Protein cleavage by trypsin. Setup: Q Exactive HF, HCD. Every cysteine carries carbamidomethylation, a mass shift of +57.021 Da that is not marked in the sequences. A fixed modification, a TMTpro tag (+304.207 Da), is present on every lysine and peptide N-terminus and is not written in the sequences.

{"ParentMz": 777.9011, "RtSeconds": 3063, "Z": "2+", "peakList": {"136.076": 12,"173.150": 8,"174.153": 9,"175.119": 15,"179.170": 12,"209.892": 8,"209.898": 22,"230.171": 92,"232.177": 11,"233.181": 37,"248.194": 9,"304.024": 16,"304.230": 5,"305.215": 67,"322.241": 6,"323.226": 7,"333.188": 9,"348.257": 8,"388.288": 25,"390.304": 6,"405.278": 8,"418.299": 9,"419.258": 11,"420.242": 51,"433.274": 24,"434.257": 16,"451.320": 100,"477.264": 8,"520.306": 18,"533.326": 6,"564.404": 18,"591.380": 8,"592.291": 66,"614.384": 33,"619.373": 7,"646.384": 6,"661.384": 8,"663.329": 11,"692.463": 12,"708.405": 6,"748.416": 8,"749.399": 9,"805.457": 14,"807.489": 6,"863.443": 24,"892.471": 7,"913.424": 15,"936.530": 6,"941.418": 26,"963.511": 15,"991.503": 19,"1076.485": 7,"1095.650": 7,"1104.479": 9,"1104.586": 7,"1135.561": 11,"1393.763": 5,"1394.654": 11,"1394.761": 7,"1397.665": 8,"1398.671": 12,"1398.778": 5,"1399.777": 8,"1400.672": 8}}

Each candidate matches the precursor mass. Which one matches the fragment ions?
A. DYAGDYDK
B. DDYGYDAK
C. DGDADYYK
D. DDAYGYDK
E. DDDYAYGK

Candidate C. Series b and y, matched ions: 4 for A, 4 for B, 11 for C, 4 for D and 4 for E.

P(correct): 99%
Ion assignments:
451.320	y1
614.384	y2
892.471	y4
963.511	y5
1135.561	y7
420.242	b1
477.264	b2
592.291	b3
663.329	b4
941.418	b6
1104.479	b7
913.424	a6
1076.485	a7
136.076	imm. Y
305.215	cleaved tag
Likely also present: QSVEDQIK (2+), giving b2 520.306, y2 564.404, b3 619.373, y3 692.463, b4 748.416, y4 807.489, b5 863.443, y5 936.530, b6 991.503, b7 1104.586